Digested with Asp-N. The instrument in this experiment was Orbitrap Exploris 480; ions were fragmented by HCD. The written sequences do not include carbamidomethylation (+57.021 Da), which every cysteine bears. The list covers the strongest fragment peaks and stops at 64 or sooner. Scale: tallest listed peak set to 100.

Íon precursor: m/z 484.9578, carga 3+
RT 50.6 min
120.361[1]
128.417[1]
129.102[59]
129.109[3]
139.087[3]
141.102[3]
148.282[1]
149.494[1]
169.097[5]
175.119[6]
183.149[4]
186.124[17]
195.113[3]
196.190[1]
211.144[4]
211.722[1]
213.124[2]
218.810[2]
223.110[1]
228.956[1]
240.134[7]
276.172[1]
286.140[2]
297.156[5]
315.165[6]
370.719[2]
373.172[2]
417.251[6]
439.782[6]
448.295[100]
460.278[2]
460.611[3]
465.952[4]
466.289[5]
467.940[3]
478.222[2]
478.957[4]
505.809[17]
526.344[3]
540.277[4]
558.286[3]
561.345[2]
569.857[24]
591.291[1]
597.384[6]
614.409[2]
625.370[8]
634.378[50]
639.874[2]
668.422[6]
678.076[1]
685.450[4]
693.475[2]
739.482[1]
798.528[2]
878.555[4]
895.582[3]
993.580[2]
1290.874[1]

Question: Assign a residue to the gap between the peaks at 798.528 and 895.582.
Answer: That is a gap of 97.054, so it matches proline (P) (residue mass 97.053).

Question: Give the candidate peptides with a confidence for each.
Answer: GKEKDPLAALRVR
Confidence: 99%

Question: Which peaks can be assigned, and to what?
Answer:
169.097  b2-NH3
175.119  y1
183.149  int. PL-CO
186.124  b2
211.144  int. PL
297.156  b3-H2O
315.165  b3
373.172  int. EKD
439.782  y8-NH3++
448.295  y8++
465.952  y12+++
466.289  y12+++ iso1
478.957  prec-H2O+++
505.809  y9++
526.344  y4-NH3
540.277  b5-H2O
558.286  b5
561.345  y10-NH3++
569.857  y10++
597.384  y5-NH3
614.409  y5
625.370  y11-H2O++
634.378  y11++
639.874  b12++
668.422  y6-NH3
685.450  y6
798.528  y7
878.555  y8-NH3
895.582  y8
993.580  y9-NH3